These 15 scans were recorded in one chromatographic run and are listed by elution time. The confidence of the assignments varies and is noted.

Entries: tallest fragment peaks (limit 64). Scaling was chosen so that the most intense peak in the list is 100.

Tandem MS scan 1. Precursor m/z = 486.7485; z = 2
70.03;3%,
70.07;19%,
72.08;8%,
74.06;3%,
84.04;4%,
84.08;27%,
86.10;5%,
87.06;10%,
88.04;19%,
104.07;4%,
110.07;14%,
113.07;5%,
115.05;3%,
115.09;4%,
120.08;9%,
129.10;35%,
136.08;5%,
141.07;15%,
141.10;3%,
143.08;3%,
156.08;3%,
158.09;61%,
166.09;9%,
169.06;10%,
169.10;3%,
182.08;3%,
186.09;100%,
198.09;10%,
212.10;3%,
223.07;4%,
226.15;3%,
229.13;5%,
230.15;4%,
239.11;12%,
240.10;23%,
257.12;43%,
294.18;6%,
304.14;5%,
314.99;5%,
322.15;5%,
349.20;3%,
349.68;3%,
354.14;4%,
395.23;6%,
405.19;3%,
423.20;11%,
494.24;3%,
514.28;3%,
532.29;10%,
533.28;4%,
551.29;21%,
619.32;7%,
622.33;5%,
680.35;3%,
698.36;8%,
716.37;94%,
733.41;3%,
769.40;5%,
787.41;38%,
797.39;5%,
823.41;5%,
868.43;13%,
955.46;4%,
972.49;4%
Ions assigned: 186.09 -> b2 | 716.37 -> y6 | 158.09 -> a2 | 257.12 -> b3 | 787.41 -> y7 | 84.08 -> K-NH3 immonium | 240.10 -> b3-NH3 | 551.29 -> int PSHTK | 70.07 -> P immonium | 110.07 -> H immonium | 239.11 -> b3-H2O | 423.20 -> b5-H2O | 87.06 -> a1 | 532.29 -> y4 | 169.06 -> b2-NH3 | 120.08 -> F immonium | 166.09 -> y1 | 698.36 -> y6-H2O | 619.32 -> y5 | 395.23 -> y3 | 294.18 -> y2 | 229.13 -> a3 | 769.40 -> y7-H2O | 322.15 -> int PSH | 304.14 -> int PSH-H2O | 972.49 -> parent | 230.15 -> int TK | 115.09 -> int AA-CO | 514.28 -> y4-H2O | 141.10 -> int AP-CO | 349.68 -> y6-H2O(2+) | 74.06 -> T immonium | 143.08 -> int AA | 169.10 -> int AP
Interpretation: NAAPSHTKF
ID confidence: 0.99

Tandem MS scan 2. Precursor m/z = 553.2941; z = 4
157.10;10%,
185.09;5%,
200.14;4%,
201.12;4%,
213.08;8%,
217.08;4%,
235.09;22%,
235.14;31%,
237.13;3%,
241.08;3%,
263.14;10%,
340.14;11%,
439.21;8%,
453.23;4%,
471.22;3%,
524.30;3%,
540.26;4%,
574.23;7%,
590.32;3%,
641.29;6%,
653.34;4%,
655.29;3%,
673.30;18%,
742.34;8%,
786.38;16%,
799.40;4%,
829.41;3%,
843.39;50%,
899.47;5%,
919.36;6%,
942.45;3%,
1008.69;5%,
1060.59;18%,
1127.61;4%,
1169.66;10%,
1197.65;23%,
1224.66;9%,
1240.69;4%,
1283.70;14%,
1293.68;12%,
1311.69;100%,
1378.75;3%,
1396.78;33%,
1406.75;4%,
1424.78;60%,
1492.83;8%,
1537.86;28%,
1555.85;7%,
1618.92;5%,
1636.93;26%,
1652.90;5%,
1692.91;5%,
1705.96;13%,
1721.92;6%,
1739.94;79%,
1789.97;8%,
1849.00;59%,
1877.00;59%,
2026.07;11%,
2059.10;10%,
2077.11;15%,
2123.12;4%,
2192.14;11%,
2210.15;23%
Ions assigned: 1311.69 -> b12 | 1739.94 -> b16 | 1424.78 -> b13 | 1877.00 -> b17 | 1849.00 -> a17 | 1396.78 -> a13 | 1537.86 -> b14 | 1636.93 -> b15 | 2210.15 -> parent | 1197.65 -> b11 | 235.09 -> y2 | 1060.59 -> b10 | 673.30 -> y6 | 786.38 -> y7 | 2077.11 -> b19 | 1283.70 -> a12 | 1293.68 -> b12-H2O | 340.14 -> int VCH | 2026.07 -> y18 | 1169.66 -> a11 | 157.10 -> a2 | 2059.10 -> b19-H2O | 213.08 -> int CH-CO | 439.21 -> int VCHV | 574.23 -> y5 | 1721.92 -> b16-H2O | 185.09 -> b2 | 1618.92 -> b15-H2O | 899.47 -> y8 | 217.08 -> y2-H2O | 201.12 -> int VT | 2123.12 -> y19 | 453.23 -> int LVCH | 471.22 -> y4 | 590.32 -> b11-H2O(2+) | 237.13 -> int HV | 655.29 -> y6-H2O | 241.08 -> int CH
Interpretation: SPSKKGPLQHHNLLVCHVTD
ID confidence: 0.99

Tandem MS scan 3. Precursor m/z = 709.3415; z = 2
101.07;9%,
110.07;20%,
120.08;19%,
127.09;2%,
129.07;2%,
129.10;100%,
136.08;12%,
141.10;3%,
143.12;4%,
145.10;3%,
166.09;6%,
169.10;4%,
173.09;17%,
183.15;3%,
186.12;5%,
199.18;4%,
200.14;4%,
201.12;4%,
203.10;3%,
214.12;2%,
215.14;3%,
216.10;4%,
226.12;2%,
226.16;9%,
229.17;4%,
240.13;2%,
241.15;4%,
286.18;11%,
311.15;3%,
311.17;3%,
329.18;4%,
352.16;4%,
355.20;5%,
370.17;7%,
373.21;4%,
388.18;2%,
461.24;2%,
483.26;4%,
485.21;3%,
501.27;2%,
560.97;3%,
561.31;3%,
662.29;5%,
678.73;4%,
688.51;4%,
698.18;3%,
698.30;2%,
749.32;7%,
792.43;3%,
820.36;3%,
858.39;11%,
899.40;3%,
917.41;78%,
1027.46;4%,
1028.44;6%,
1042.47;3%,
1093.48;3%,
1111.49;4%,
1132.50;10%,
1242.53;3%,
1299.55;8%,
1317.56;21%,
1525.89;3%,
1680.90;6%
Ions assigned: 917.41 -> y9 | 110.07 -> H immonium | 120.08 -> F immonium | 173.09 -> b2 | 286.18 -> b3 | 1132.50 -> y11 | 101.07 -> Q immonium | 749.32 -> y7 | 1028.44 -> y10-NH3 | 355.20 -> b4-H2O | 662.29 -> y6 | 216.10 -> int ASG | 483.26 -> b5-H2O | 373.21 -> b4 | 329.18 -> int ISQ | 1027.46 -> y10-H2O | 145.10 -> a2 | 820.36 -> y8 | 899.40 -> y9-H2O | 311.17 -> int ISQ-H2O | 501.27 -> b5
Interpretation: TAISQPASGNTFSH
ID confidence: 0.99

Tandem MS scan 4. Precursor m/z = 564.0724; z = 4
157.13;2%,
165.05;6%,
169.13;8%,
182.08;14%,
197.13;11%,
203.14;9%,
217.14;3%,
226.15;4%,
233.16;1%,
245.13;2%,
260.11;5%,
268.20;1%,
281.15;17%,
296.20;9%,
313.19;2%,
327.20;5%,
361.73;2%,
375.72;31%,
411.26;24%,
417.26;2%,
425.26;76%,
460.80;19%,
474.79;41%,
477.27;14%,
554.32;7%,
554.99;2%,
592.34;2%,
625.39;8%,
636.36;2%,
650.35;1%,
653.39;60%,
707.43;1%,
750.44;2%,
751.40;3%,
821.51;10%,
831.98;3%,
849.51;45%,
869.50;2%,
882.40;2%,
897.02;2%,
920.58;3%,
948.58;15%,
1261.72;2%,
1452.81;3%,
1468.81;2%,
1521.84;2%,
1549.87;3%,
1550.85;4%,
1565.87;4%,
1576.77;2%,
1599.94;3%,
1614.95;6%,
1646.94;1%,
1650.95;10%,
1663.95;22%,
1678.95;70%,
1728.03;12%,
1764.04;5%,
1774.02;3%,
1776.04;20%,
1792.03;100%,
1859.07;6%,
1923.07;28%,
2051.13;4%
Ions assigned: 1923.07 -> b17 | 1776.04 -> b16 | 203.14 -> y2 | 1859.07 -> b17-CH4SO | 2051.13 -> b18 | 226.15 -> b2 | 1452.81 -> b13 | 831.98 -> b15(2+) | 1549.87 -> b14 | 313.19 -> y3-H2O | 554.99 -> b15(3+)
Interpretation: KPPKPVSKMRMATPLLM(ox)QAL
ID confidence: 0.45
Also possible: KPPKPVSKMRM(ox)ATPLLMQAL, 0.20; KPPKPVSKM(ox)RMATPLLMQAL, 0.20

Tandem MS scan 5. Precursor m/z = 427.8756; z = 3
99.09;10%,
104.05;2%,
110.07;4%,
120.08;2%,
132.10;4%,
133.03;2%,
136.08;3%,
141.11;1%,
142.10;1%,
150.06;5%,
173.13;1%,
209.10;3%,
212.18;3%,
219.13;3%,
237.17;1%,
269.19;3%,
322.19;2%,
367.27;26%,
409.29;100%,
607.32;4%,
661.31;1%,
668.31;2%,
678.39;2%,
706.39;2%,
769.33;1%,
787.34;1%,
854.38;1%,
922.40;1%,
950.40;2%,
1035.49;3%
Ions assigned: 110.07 -> H immonium | 132.10 -> y1 | 219.13 -> y2 | 209.10 -> b2 | 136.08 -> Y immonium | 950.40 -> b8 | 787.34 -> b7 | 922.40 -> a8 | 769.33 -> b7-H2O
Interpretation: HAYDGKDYISL
ID confidence: 0.90

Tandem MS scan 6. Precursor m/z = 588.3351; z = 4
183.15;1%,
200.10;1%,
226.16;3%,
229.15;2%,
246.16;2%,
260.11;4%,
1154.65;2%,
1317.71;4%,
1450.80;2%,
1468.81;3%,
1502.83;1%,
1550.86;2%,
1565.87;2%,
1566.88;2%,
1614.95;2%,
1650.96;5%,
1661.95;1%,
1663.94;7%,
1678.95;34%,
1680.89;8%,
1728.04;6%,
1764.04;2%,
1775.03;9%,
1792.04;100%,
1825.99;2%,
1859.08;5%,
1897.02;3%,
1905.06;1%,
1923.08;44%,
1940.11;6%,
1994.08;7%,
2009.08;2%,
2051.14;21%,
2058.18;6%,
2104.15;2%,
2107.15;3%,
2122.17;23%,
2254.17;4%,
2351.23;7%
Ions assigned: 1792.04 -> b16 | 1923.08 -> b17 | 1678.95 -> b15 | 2122.17 -> b19 | 2051.14 -> b18 | 1728.04 -> b16-CH4SO | 2058.18 -> b19-CH4SO | 1859.08 -> b17-CH4SO | 1650.96 -> a15 | 260.11 -> int MQ | 226.16 -> b2 | 1468.81 -> b13 | 2107.15 -> y19-H2O | 2104.15 -> b19-H2O | 1614.95 -> b15-CH4SO | 1764.04 -> a16 | 1450.80 -> b13-H2O | 229.15 -> y2 | 1565.87 -> b14 | 200.10 -> int QA | 1905.06 -> b17-H2O
Interpretation: KPPKPVSKMRM(ox)ATPLLMQALP
ID confidence: 0.45
Also possible: KPPKPVSKM(ox)RMATPLLMQALP, 0.45

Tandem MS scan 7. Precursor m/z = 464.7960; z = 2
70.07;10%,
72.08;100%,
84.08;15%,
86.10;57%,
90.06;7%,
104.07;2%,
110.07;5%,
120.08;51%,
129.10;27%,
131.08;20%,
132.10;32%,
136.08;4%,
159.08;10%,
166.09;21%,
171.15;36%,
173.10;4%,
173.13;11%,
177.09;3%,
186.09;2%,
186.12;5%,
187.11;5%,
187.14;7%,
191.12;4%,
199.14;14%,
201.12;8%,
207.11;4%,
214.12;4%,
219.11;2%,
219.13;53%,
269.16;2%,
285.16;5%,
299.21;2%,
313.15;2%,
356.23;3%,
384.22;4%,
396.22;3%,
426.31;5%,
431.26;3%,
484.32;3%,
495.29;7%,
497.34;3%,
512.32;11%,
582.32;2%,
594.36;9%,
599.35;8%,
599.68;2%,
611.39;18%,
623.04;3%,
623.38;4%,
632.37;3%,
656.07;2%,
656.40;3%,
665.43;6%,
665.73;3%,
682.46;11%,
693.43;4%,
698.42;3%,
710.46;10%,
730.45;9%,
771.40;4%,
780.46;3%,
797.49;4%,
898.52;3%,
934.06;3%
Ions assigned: 72.08 -> V immonium | 86.10 -> L/I immonium | 219.13 -> y2 | 171.15 -> a2 | 132.10 -> y1 | 611.39 -> b6 | 84.08 -> K-NH3 immonium | 199.14 -> b2 | 682.46 -> a7 | 710.46 -> b7 | 594.36 -> b6-NH3 | 730.45 -> y7 | 201.12 -> y2-H2O | 285.16 -> int VAN | 187.11 -> int VS | 426.31 -> b4 | 186.12 -> int NV-CO | 797.49 -> b8 | 214.12 -> int NV | 693.43 -> b7-NH3 | 384.22 -> int VANV | 780.46 -> b8-NH3 | 497.34 -> b5 | 186.09 -> int AN | 299.21 -> int KVA
Interpretation: VVKVANVSL
ID confidence: 0.99

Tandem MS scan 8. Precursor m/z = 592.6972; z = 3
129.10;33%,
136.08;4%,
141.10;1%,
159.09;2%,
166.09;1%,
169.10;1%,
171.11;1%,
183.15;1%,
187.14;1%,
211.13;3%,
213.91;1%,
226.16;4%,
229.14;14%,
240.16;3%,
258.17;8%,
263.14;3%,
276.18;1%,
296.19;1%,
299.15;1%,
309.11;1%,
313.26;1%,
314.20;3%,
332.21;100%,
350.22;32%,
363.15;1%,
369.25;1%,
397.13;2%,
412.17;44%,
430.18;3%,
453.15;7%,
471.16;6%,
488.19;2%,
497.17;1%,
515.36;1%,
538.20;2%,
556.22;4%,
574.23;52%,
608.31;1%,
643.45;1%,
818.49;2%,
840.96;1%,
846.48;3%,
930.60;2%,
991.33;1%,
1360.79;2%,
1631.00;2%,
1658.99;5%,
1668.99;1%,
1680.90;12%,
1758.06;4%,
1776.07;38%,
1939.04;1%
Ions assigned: 1776.07 -> parent | 1658.99 -> b15 | 136.08 -> Y immonium | 846.48 -> b7 | 818.49 -> a7 | 930.60 -> y9 | 1631.00 -> a15 | 1360.79 -> b12 | 169.10 -> b2-NH3 | 515.36 -> y5 | 643.45 -> y6
Interpretation: KGRLDYLSSLKVKGLV
ID confidence: 0.90

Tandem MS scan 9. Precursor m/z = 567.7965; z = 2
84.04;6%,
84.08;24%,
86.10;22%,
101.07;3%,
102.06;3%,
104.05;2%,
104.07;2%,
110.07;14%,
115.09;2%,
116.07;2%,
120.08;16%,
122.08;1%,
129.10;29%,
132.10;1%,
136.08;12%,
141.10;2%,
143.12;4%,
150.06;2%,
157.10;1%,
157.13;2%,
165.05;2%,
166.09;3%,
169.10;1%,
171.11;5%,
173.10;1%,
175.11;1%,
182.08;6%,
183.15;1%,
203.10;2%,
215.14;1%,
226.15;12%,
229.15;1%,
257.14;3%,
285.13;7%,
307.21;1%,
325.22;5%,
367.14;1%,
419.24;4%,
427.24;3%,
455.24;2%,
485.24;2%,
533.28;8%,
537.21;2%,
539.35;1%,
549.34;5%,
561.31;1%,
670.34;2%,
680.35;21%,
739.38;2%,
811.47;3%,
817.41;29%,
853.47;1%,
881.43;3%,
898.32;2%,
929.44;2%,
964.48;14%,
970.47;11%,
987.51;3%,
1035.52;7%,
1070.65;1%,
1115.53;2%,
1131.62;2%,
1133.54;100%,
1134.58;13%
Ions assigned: 817.41 -> y6 | 680.35 -> y5 | 120.08 -> F immonium | 110.07 -> H immonium | 964.48 -> y7 | 1134.58 -> parent | 533.28 -> y4 | 1035.52 -> y8 | 171.11 -> b2 | 419.24 -> y3 | 143.12 -> a2 | 166.09 -> y1 | 427.24 -> a4 | 455.24 -> b4
Interpretation: VAFHFNPRF
ID confidence: 0.99

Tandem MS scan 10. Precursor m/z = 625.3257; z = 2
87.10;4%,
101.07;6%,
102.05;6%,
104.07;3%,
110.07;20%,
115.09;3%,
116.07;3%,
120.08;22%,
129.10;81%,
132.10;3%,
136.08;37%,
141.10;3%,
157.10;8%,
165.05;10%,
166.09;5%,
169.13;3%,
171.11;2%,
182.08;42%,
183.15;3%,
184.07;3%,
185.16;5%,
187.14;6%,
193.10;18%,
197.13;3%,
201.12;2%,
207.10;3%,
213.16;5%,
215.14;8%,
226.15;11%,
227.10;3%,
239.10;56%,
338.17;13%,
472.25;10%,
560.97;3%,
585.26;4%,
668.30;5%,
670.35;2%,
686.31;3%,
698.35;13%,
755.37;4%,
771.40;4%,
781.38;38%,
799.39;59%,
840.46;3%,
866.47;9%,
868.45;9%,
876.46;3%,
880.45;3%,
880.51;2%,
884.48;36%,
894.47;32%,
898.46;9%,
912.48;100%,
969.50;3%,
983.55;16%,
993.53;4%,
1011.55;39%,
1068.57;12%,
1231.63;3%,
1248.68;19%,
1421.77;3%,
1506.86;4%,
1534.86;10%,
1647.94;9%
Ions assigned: 912.48 -> b8 | 129.10 -> int VG-CO | 799.39 -> b7 | 239.10 -> y2 | 182.08 -> y1 | 1011.55 -> b9 | 781.38 -> b7-H2O | 136.08 -> Y immonium | 884.48 -> a8 | 894.47 -> b8-H2O | 983.55 -> a9 | 338.17 -> y3 | 698.35 -> b6 | 1068.57 -> b10 | 472.25 -> b4 | 157.10 -> int VG | 215.14 -> int TL | 102.05 -> E immonium | 187.14 -> int TL-CO | 213.16 -> int LV | 185.16 -> int LV-CO | 771.40 -> a7 | 993.53 -> b9-H2O | 197.13 -> int TL-H2O | 227.10 -> int PE | 670.35 -> a6 | 201.12 -> b2
Interpretation: LSRDPETLVGY
ID confidence: 0.99

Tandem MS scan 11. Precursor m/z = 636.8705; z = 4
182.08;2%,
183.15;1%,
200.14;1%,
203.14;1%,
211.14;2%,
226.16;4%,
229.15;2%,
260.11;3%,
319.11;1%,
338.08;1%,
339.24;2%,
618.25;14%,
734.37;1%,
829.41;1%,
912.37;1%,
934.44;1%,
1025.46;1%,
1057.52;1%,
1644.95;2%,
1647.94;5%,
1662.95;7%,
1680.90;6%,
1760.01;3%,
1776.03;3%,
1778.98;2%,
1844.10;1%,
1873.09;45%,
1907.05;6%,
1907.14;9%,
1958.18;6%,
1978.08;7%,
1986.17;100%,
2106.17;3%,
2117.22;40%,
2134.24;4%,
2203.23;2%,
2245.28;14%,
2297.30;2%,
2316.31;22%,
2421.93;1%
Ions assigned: 1986.17 -> b18 | 1873.09 -> b17 | 2117.22 -> b19 | 2316.31 -> b21 | 2245.28 -> b20 | 1662.95 -> b15 | 1958.18 -> a18 | 226.16 -> int PK | 1760.01 -> b16 | 260.11 -> int MQ | 339.24 -> b3 | 1644.95 -> b15-H2O | 229.15 -> y2 | 211.14 -> b2 | 183.15 -> a2
Interpretation: LPKPPKPVSKMRMATPLLMQALP
ID confidence: 0.90

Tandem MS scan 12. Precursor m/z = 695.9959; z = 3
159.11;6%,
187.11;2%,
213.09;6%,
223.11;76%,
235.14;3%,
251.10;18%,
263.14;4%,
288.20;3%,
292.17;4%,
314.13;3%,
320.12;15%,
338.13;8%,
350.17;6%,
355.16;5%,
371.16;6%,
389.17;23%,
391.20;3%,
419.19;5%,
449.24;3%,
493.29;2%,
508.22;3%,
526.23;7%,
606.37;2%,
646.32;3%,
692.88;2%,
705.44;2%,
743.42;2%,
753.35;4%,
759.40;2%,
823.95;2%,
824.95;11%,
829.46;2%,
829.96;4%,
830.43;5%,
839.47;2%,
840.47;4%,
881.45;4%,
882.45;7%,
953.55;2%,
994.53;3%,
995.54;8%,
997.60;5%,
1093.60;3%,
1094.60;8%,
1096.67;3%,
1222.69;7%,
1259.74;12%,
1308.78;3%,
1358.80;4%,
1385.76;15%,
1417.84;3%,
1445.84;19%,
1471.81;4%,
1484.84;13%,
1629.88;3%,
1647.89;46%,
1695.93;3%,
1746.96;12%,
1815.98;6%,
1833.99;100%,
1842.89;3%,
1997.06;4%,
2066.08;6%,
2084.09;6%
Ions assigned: 830.43 -> y7 | 1842.89 -> y16 | 646.32 -> y5 | 288.20 -> y2 | 759.40 -> y6
Interpretation: DQSAYDGKDYIALNEDLR
ID confidence: 0.90
Another precursor seems to contribute: SYSVYVYKVLKQVHPDTG, 3+, precursor 695.03. Ions: 251.10 -> b2 | 338.13 -> b3 | 389.17 -> y4 | 526.23 -> y5 | 753.35 -> y7 | 881.45 -> y8 | 994.53 -> y9 | 1093.60 -> y10

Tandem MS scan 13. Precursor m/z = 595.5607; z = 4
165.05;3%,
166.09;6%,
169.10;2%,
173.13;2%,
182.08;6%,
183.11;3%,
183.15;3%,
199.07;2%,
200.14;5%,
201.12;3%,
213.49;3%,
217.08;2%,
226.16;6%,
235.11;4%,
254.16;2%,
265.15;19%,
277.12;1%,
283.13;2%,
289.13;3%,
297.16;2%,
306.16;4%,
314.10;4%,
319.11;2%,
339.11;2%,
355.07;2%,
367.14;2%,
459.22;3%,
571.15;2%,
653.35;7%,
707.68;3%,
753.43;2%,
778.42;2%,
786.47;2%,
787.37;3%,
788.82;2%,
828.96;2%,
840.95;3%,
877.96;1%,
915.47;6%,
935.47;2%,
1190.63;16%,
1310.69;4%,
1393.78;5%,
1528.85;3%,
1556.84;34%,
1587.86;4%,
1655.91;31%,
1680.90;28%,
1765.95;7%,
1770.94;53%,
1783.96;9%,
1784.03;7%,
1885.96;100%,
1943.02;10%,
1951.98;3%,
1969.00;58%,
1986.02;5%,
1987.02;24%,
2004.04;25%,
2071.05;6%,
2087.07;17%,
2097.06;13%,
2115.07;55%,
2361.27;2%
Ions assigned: 1885.96 -> b17 | 1969.00 -> b18-H2O | 2115.07 -> b19 | 1770.94 -> b16 | 1556.84 -> b14 | 1655.91 -> b15 | 1987.02 -> b18 | 265.15 -> y2 | 2087.07 -> a19 | 2097.06 -> b19-H2O | 653.35 -> b6 | 1393.78 -> b13 | 1528.85 -> a14 | 199.07 -> int DT-H2O | 217.08 -> int DT | 254.16 -> b2
Interpretation: RPGRGEPRFIAVGYVDDTQFV
ID confidence: 0.90

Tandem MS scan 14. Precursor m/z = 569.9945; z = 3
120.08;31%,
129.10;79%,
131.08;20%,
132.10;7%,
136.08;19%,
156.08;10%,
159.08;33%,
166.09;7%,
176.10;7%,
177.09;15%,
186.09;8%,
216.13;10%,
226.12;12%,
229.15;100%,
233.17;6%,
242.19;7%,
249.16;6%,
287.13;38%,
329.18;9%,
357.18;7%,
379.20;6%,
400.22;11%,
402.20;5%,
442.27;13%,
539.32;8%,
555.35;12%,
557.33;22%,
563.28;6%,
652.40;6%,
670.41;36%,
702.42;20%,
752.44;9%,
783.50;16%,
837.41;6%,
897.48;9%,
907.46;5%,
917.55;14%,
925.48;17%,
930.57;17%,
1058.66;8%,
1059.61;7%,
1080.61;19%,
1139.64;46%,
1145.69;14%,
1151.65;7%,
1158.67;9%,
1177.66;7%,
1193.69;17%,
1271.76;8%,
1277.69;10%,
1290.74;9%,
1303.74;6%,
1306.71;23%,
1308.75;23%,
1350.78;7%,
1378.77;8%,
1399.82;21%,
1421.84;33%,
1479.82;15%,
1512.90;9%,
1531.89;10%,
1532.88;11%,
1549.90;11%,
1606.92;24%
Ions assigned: 229.15 -> y2 | 287.13 -> b3 | 670.41 -> y6 | 159.08 -> b2 | 1421.84 -> y12 | 120.08 -> F immonium | 1606.92 -> y14 | 1308.75 -> y11 | 557.33 -> y5 | 702.42 -> y12-H2O(2+) | 131.08 -> a2 | 136.08 -> Y immonium | 925.48 -> b8 | 930.57 -> y8 | 783.50 -> y7 | 1479.82 -> b13 | 1145.69 -> y10 | 442.27 -> int LKAE | 1532.88 -> y13-NH3 | 400.22 -> b4 | 1549.90 -> y13 | 216.13 -> int SK | 1531.89 -> y13-H2O | 897.48 -> a8 | 1290.74 -> y11-H2O | 329.18 -> int KAE | 1058.66 -> y9 | 539.32 -> y5-H2O | 186.09 -> int GQ | 242.19 -> int LK | 132.10 -> y1 | 1151.65 -> b10 | 1350.78 -> b12 | 652.40 -> y6-H2O | 379.20 -> int YSK | 563.28 -> b5 | 907.46 -> b8-H2O
Interpretation: TGQLYSKFLLKAEPL
ID confidence: 0.99

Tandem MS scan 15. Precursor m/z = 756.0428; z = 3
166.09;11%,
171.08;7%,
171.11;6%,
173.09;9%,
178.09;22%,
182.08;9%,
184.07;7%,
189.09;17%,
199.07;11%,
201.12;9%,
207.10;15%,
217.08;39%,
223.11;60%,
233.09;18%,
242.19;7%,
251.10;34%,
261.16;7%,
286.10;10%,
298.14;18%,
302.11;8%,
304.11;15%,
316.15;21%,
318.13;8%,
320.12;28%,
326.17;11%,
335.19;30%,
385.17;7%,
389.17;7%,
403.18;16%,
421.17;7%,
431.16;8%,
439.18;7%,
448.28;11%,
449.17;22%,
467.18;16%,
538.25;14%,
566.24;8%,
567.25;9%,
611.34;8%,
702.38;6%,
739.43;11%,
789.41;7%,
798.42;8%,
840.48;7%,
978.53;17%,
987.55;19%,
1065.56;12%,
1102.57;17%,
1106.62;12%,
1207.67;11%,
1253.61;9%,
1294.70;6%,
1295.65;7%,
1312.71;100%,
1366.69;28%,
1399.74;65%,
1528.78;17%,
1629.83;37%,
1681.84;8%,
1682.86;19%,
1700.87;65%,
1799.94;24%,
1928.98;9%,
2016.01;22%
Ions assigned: 1312.71 -> y11 | 1399.74 -> y12 | 1700.87 -> y15 | 223.11 -> a2 | 217.08 -> int SE | 1629.83 -> y14 | 251.10 -> b2 | 335.19 -> y3 | 320.12 -> b3-H2O | 1799.94 -> y16 | 449.17 -> b4-H2O | 2016.01 -> y18 | 316.15 -> int SEV | 987.55 -> y8 | 1682.86 -> y15-H2O | 298.14 -> int SEV-H2O | 233.09 -> b2-H2O | 1528.78 -> y13 | 1102.57 -> y9 | 189.09 -> y2-H2O | 403.18 -> int SSEV | 467.18 -> b4 | 304.11 -> int SSE | 207.10 -> y2 | 538.25 -> a5 | 326.17 -> int PLD | 448.28 -> y4 | 199.07 -> int SE-H2O | 739.43 -> y6 | 286.10 -> int SSE-H2O | 1928.98 -> y17 | 173.09 -> int AT | 318.13 -> int TES | 611.34 -> y5 | 566.24 -> b5 | 389.17 -> int ATES | 439.18 -> a4 | 840.48 -> y7 | 242.19 -> int LK | 702.38 -> int PLDFTK | 1294.70 -> y11-H2O | 171.11 -> int VA
Interpretation: YSSEVATESPLDFTKYLKTS
ID confidence: 0.99

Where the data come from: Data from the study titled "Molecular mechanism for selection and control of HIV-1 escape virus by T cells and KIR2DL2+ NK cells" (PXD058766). Organisms in this study: Homo sapiens and Human immunodeficiency virus 1. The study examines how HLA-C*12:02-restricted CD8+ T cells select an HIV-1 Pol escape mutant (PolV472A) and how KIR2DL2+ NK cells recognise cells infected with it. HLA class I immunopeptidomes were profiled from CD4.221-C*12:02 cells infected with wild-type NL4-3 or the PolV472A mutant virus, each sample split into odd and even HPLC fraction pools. Sample conditions: strain: CD4.221-C*12:02; material: B lymphoblastoid cells; treatment: HIV-1 NL4-3 PolV472A infection; genotype: virus Pol V472A mutant; time: 3 days post infection; extract: HLA class I peptides (W6/32 immunoprecipitation); fraction: even fraction pool. These peptides were analyzed without prior protease digestion. Acquisition was done on Q Exactive HF.